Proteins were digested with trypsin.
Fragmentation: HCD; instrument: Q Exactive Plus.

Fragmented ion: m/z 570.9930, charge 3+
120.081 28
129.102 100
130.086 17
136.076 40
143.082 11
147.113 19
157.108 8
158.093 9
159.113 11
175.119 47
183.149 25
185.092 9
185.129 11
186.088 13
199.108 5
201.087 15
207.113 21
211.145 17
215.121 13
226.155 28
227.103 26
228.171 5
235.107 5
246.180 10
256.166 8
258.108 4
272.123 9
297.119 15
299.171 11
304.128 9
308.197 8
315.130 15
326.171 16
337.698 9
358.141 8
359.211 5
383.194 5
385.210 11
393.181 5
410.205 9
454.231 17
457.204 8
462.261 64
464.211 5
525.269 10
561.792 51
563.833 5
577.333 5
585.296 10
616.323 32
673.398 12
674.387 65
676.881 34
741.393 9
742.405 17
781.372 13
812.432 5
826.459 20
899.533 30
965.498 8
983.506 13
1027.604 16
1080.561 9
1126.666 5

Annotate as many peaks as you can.
y1 +K = 147.113; y2 +V = 246.180; y5 +PSF = 577.333; y6 +P = 674.387; y6 2+ = 337.698; y8 +PK = 899.533; y10 +GA = 1027.604; y11 +V = 1126.666; y11 2+ = 563.833; y13 2+ +PE = 676.881; y14 2+ +M = 742.405; b2 +KV = 228.171; b3 +M = 359.211; b7 = 741.393; b8 +A = 812.432; y1-H2O = 129.102; y1-NH3 = 130.086; b2-NH3 = 211.145; internal PEV = 326.171; internal MPE = 358.141; internal PEVG = 383.194; internal PEVGA = 454.231; imm. F = 120.081

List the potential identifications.
1) KVMPEVGAPKPPSFVK 99%

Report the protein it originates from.
M16 family peptidase (CCNA_02661, A0A0H3CB39), residues 487 to 502.

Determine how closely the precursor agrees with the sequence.
Computed m/z 570.9919, giving +1.9 ppm error.

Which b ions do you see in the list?
b2, b3, b7 and b8.

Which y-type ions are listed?
y1, y2, y5, y6, y8, y10, y11, y13 and y14.